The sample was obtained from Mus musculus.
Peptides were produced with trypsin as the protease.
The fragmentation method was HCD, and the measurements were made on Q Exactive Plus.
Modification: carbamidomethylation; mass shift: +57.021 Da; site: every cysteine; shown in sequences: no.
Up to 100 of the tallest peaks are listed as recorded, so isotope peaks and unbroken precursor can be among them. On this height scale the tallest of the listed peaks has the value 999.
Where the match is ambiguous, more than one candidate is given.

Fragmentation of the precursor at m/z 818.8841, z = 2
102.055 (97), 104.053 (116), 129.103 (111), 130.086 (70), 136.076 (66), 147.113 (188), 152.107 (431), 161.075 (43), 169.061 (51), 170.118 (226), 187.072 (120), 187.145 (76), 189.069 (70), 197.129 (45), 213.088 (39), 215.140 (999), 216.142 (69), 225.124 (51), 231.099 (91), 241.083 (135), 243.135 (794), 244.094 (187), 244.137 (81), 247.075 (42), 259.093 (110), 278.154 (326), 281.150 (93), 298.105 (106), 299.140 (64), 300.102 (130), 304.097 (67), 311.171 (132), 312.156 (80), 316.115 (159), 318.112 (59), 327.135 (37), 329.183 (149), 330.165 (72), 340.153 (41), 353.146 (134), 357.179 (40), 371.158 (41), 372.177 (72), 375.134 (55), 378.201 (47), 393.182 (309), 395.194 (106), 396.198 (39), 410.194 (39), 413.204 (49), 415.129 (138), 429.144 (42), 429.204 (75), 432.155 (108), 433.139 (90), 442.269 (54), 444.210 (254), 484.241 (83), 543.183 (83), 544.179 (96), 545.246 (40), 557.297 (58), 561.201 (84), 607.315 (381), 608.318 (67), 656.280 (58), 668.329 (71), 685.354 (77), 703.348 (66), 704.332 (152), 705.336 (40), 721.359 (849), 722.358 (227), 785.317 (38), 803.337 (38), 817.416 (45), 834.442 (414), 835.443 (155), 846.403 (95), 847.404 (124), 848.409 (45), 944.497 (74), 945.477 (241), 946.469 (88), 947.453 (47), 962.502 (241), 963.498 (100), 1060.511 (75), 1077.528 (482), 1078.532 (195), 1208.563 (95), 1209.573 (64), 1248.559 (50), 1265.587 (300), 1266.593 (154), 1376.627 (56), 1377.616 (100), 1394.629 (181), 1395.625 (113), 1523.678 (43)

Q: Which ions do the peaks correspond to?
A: 147.113 [y(1)] | 278.154 [y(2)] | 393.182 [y(3)] | 607.315 [y(4)] | 721.359 [y(5)] | 834.442 [y(6)] | 962.502 [y(7)] | 1077.528 [y(8)] | 1208.563 [y(9)] | 1265.587 [y(10)] | 1394.629 [y(11)] | 1523.678 [y(12)] | 243.135 [b(2)] | 372.177 [b(3)] | 429.204 [b(4)] | 129.103 [y(1)-H2O] | 130.086 [y(1)-NH3] | 703.348 [y(5)-H2O] | 704.332 [y(5)-NH3] | 944.497 [y(7)-H2O] | 945.477 [y(7)-NH3] | 1060.511 [y(8)-NH3] | 1248.559 [y(10)-NH3] | 1376.627 [y(11)-H2O] | 1377.616 [y(11)-NH3] | 225.124 [b(2)-H2O] | 785.317 [b(7)-H2O] | 215.140 [a(2)] | 161.075 [internal-GM-CO] | 169.061 [internal-EG-H2O] | 187.072 [internal-EG] | 189.069 [internal-GM] | 231.099 [internal-EE-CO] | 241.083 [internal-EE-H2O] | 244.094 [internal-DQ] | 247.075 [internal-MD] | 259.093 [internal-EE] | 298.105 [internal-EEG-H2O] | 300.102 [internal-EGM-H2O] | 304.097 [internal-GMD] | 316.115 [internal-EEG] | 318.112 [internal-EGM] | 329.183 [internal-NK[hydroxyisobutyryl]] | 330.165 [internal-K[hydroxyisobutyryl]D] | 357.179 [internal-DQI] | 375.134 [internal-MDQ] | 432.155 [internal-GMDQ] | 433.139 [internal-EGMD] | 442.269 [internal-INK[hydroxyisobutyryl]] | 444.210 [internal-NK[hydroxyisobutyryl]D] | 557.297 [internal-INK[hydroxyisobutyryl]D] | 102.055 [E immonium] | 104.053 [M immonium] | 216.142 [a(2) 13C] | 244.137 [b(2) 13C] | 608.318 [y(4) 13C] | 705.336 [y(5)-NH3 13C] | 722.358 [y(5) 13C] | 835.443 [y(6) 13C] | 963.498 [y(7) 13C] | 1078.532 [y(8) 13C] | 1209.573 [y(9) 13C] | 1266.593 [y(10) 13C] | 1395.625 [y(11) 13C]

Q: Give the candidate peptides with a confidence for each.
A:
* IEEGMDQINK[hydroxyisobutyryl]DMK - high

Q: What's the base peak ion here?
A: Assignment for m/z 215.140: a(2), i.e. the first 2 residues (IE), charge 1+, minus CO.

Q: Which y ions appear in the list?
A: y1, y2, y3, y4, y5, y6, y7, y8, y9, y10, y11 and y12.

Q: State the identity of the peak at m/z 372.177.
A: The annotation at m/z 372.177 is b(3), which stands for the first 3 residues (IEE), charge 1+.

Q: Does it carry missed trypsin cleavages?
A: No.